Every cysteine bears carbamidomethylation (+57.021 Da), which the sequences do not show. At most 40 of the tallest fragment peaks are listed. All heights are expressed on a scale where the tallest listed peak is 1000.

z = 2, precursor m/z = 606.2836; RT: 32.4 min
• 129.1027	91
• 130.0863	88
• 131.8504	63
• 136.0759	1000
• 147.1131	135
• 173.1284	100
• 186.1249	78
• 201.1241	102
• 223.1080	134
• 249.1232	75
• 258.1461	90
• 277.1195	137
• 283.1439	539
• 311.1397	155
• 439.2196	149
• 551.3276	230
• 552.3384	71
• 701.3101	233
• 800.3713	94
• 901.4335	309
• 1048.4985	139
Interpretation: YFTVFDYEK (0.99)
PTMs: none; Calculated mass: 1210.5546 Da; Mass error: -1.6 ppm; Order not shown by the fragments: T3-V4, F5-D6, Y7-E8
Assigned peaks: y1 at 147.1131, y3 at 439.2196, y5 at 701.3101, y7 at 901.4335, y8 at 1048.4985, b2 at 311.1397, y1-H2O at 129.1027, y1-NH3 at 130.0863, y2-H2O at 258.1461, a2 at 283.1439, internal TV-CO at 173.1284, internal TV at 201.1241, internal FT at 249.1232, immonium Y at 136.0759

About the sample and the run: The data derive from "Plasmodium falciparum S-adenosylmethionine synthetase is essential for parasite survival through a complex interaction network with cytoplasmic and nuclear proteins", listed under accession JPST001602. The sample: organism: Plasmodium falciparum; strain: NF54; extract: streptavidin pull-down of biotinylated proteins; method: nanoLC-MS/MS Orbitrap Exploris 480 DDA positive mode. The digest was prepared with trypsin. For these spectra the fragmentation method was HCD.